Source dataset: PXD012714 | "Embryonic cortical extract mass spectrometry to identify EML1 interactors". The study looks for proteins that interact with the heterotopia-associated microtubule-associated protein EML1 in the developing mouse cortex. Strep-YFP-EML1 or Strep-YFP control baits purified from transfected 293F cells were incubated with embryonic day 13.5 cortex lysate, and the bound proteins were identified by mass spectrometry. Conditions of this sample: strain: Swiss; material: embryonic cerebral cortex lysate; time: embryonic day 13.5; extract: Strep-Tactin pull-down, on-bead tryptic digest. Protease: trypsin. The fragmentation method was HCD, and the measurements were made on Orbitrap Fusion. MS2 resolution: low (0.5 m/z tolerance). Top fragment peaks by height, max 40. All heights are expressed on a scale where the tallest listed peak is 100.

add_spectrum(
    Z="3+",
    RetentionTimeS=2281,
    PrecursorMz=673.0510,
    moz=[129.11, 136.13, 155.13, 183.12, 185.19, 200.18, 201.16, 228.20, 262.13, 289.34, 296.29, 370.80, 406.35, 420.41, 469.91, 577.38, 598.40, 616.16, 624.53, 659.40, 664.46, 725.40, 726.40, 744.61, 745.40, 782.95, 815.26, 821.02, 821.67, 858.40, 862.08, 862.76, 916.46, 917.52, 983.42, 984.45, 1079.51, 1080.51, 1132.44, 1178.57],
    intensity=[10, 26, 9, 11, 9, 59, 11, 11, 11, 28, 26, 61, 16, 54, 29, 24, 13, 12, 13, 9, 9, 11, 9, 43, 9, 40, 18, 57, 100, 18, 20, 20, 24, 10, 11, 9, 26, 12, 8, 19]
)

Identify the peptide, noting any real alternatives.
RLGLHYVVYSGLENIRK (confidence 0.99)

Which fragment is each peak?
129.11 is a(1) or y(1)-H2O, 136.13 is Y immonium, 289.34 is b(5)++, 370.80 is b(6)++, 420.41 is b(7)++, 469.91 is b(8)++, 577.38 is b(5), 624.53 is b(16)+++, 659.40 is y(5), 744.61 is b(13)++, 858.40 is b(15)++, 916.46 is y(8), 917.52 is y(8) isotope, 1079.51 is y(9), 1080.51 is y(9) isotope, 1178.57 is y(10)

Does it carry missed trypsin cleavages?
The sequence shows 2: after R1 and R16.

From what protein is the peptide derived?
NmrA-like family domain-containing protein 1 (Nmral1, Q8K2T1), residues 113 to 129.